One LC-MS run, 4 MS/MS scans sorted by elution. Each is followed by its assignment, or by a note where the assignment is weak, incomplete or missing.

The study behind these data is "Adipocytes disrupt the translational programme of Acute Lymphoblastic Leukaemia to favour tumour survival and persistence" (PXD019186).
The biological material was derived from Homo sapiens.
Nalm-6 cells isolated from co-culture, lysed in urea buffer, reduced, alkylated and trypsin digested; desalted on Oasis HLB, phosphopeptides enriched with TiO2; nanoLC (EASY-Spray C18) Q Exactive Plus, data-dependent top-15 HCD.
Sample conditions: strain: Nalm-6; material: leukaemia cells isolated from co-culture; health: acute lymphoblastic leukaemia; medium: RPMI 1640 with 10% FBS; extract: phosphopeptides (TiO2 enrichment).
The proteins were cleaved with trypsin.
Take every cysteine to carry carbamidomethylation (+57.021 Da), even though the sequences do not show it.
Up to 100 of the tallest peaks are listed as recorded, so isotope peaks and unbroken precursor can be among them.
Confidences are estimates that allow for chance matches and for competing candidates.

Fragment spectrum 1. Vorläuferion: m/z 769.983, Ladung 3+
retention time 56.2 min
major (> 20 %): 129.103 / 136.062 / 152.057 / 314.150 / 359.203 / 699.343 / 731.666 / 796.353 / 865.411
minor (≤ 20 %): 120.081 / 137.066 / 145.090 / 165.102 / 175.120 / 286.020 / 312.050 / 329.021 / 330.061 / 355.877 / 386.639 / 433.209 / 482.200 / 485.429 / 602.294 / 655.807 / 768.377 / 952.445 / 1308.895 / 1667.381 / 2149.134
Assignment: KTEMDKS[Phospho]PFNSPS[Phospho]PQDSPR (prob. 0.80) or KT[Phospho]EMDKSPFNSPS[Phospho]PQDSPR (prob. 0.10)
Same sequence; the site is what is uncertain.
Ions assigned (top candidate): y1 = 175.12, y3 = 359.20, y5 = 602.29, y6 = 699.34, y8²⁺ = 482.20, y8-H3PO4 = 865.41, y8-H3PO4²⁺ = 433.21, y9-H3PO4 = 952.45, y12-H3PO4²⁺ = 655.81, imm F = 120.08

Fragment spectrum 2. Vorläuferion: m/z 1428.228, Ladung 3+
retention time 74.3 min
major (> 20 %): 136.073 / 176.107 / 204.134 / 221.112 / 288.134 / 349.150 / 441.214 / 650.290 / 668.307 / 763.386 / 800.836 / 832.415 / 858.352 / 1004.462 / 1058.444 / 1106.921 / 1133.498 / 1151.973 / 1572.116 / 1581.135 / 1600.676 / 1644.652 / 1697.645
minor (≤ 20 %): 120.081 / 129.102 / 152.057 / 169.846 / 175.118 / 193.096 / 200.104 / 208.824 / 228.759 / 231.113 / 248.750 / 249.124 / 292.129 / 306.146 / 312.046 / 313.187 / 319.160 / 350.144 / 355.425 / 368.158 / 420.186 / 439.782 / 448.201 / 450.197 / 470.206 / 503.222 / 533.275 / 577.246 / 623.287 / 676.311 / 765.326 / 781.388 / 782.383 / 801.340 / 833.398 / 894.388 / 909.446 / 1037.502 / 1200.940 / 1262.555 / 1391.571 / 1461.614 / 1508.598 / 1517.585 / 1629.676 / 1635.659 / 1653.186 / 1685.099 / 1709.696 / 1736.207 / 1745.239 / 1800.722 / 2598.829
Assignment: FTGYQAIQQQS[Phospho]SSETEGEGGNTADASS[Phospho]EEEGDRVEEDGK (prob. 0.05) or FTGYQAIQQQS[Phospho]SSETEGEGGNTADAS[Phospho]SEEEGDRVEEDGK (prob. 0.05) or FTGYQAIQQQS[Phospho]SS[Phospho]ETEGEGGNTADASSEEEGDRVEEDGK (prob. 0.05) or FTGYQAIQQQS[Phospho]S[Phospho]SETEGEGGNTADASSEEEGDRVEEDGK (prob. 0.05)
Same sequence; the site is what is uncertain.
Ions assigned (top candidate): y2 = 204.13, y3 = 319.16, y4 = 448.20, y5 = 577.25, y6 = 676.31, y7 = 832.42, y9 = 1004.46, y10 = 1133.50, y11 = 1262.56, y12 = 1391.57, b2 = 249.12, b3 = 306.15, b6 = 668.31, b7 = 781.39, b8 = 909.45, b9 = 1037.50, b14 = 1635.66, y1-H2O = 129.10, y23-NH3²⁺ = 1200.94, b2-H2O = 231.11, b3-H2O = 288.13, b6-H2O = 650.29, b7-H2O = 763.39, internal QAI = 313.19, internal GYQ = 349.15, internal GYQA = 420.19, internal TGYQ = 450.20, imm F = 120.08, imm Y = 136.07

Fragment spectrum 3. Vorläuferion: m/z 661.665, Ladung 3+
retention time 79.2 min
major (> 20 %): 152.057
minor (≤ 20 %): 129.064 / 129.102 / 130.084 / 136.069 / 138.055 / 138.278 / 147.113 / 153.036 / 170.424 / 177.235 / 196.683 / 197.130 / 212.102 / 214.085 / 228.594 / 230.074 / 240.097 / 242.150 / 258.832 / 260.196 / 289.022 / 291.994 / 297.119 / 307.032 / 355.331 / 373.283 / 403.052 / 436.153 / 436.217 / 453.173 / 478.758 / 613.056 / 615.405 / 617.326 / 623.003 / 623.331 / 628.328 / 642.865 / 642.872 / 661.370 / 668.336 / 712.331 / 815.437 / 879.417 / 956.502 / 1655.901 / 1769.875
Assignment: QQGSSLS[Phospho]GSKDNVELILK (prob. 0.45) or QQGSSLSGS[Phospho]KDNVELILK (prob. 0.35)
Same sequence; the site is what is uncertain.
Ions assigned (top candidate): y1 = 147.11, y2 = 260.20, y3 = 373.28, y5 = 615.41, y1-H2O = 129.10, y1-NH3 = 130.08, y12-H3PO4²⁺ = 642.87, b2-NH3 = 240.10, b3-NH3 = 297.12

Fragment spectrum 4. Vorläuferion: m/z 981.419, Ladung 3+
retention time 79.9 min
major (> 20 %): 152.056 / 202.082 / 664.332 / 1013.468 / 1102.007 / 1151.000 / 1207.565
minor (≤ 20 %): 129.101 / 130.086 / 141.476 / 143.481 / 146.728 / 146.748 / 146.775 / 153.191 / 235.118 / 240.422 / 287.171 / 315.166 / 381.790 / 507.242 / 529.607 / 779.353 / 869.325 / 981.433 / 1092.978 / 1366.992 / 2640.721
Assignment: SGGLQTPECLS[Phospho]REGS[Phospho]PIPHDPEFGSK (prob. 0.50) or SGGLQT[Phospho]PECLSREGS[Phospho]PIPHDPEFGSK (prob. 0.05)
Same sequence; the site is what is uncertain.
Ions assigned (top candidate): y6 = 664.33, y7 = 779.35, y9 = 1013.47, y9²⁺ = 507.24, b3 = 202.08, b4 = 315.17, y1-H2O = 129.10, y1-NH3 = 130.09, y20-H3PO4²⁺ = 1151.00, a4 = 287.17, internal PH = 235.12